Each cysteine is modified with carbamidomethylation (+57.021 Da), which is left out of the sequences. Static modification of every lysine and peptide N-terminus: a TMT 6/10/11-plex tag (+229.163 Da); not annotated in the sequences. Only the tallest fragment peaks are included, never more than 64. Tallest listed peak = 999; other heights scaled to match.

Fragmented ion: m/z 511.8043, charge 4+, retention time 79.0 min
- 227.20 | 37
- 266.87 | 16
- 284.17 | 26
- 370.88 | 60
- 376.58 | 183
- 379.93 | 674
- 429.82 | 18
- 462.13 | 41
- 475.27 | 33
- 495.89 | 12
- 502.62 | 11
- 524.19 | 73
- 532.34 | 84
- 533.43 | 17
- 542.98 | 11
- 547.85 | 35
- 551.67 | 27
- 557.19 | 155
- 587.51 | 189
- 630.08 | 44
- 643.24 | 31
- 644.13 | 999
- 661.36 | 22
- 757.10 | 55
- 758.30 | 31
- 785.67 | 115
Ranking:
  LLHAHDSVAIPEGVK | 99%
PTMs: only the fixed ones | Formula: C87[13C]8H156N22[15N]2O25 | Order not fixed by the main ion series: L1-A9
Peak annotations: 379.93 -> y5++, 475.27 -> y2, 532.34 -> y3, 533.43 -> y3 isotope, 557.19 -> b14+++, 587.51 -> b9++, 644.13 -> b10++, 661.36 -> y4, 757.10 -> b12++, 785.67 -> b13++

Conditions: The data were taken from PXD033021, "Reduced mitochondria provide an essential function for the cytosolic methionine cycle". Organism(s): Paratrimastix pyriformis. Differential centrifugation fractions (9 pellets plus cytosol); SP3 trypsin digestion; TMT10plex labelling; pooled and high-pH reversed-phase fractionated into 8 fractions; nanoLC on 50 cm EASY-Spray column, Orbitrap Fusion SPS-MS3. Conditions of this sample: material: cells; tmt channels: differential centrifugation subcellular fractions (LOPIT). Proteolysis: trypsin. Which instrument and fragmentation? Orbitrap Fusion and CID. Low-resolution MS/MS; allow 0.5 m/z on fragment masses.